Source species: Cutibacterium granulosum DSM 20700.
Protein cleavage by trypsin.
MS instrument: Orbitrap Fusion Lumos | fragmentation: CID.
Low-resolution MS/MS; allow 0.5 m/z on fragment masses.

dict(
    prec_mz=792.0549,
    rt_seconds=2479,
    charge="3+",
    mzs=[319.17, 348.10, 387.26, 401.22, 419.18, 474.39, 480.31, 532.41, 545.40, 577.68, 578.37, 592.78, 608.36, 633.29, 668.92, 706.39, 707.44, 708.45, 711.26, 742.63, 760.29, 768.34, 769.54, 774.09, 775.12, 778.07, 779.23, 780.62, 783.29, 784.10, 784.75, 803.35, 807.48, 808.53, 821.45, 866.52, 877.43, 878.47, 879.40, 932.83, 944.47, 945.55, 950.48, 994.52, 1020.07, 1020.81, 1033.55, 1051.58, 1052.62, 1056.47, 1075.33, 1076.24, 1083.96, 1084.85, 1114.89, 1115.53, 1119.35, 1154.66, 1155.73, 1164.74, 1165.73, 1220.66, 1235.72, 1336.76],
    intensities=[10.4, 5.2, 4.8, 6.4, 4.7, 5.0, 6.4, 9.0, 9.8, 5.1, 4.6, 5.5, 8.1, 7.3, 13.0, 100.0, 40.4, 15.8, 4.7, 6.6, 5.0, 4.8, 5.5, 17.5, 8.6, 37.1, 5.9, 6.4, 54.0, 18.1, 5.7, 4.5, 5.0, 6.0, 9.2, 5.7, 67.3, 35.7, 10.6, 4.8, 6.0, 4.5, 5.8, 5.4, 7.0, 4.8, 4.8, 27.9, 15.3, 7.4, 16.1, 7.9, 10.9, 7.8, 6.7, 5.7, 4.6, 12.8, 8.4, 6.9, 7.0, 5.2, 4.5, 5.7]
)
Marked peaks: b3-H2O+ at 319.17, y4+ at 480.31, b6+ at 608.36, y6+ at 706.39, y6+ iso1 at 707.44, b7+ at 768.34, y7+ at 807.48, y8+ at 944.47, y8+ iso1 at 945.55, y19++ at 1083.96, b10-H2O+ at 1115.53, y20++ at 1119.35, y10+ at 1154.66, y10+ iso1 at 1155.73, b11+ at 1220.66
Putative IDs:
1. HAQGTIC[Carbamidomethyl]YTTSPIHTPESFVK (confidence 99%)
Chemical formula: C105H160N28O33S | Calculated mass: 2373.1423 Da | Intensity explained: 30% | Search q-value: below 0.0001 | Order taken from the database: Q3-I6, Y8-S11, P12-I13, P16-E17, S18-K21